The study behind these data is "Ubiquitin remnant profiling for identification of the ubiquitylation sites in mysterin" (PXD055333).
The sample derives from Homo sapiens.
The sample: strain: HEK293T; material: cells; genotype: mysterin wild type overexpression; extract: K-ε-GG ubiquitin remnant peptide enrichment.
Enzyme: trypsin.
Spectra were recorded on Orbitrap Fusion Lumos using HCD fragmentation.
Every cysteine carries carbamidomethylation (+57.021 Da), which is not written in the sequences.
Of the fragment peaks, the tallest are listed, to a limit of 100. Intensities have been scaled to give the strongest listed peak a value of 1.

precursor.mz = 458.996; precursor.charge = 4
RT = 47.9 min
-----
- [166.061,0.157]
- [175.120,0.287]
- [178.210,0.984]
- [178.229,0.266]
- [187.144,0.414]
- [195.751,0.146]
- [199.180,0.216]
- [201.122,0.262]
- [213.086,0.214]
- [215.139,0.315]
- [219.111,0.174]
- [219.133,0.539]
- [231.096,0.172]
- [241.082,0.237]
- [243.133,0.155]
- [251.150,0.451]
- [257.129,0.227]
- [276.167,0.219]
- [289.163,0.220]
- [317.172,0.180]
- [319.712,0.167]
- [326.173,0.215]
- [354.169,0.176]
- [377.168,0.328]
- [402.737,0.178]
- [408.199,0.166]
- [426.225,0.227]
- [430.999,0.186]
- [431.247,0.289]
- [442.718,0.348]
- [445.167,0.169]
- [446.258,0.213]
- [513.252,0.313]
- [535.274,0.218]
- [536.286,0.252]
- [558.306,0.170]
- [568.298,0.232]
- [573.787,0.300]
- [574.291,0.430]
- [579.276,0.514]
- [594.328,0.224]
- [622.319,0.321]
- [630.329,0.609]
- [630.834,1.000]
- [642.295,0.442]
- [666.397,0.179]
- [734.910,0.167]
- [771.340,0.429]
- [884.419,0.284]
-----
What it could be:
- IHTLELK[GG]LEESHNR (99%)
Modified residues: a diglycine remnant of ubiquitin on K7; Molecular formula: C78H129N25O26; Theoretical neutral mass: 1831.9541 Da; Intensity explained: 26%; Bonds covered: 9 of 13; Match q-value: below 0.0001; Neutral mass: 1831.955 Da
Labelled peaks: 175.12 y1, 289.16 y2, 426.23 y3, 513.25 y4, 257.13 y4++, 642.30 y5, 771.34 y6, 884.42 y7, 442.72 y7++, 251.15 b2, 594.33 b5, 377.17 y6-H2O++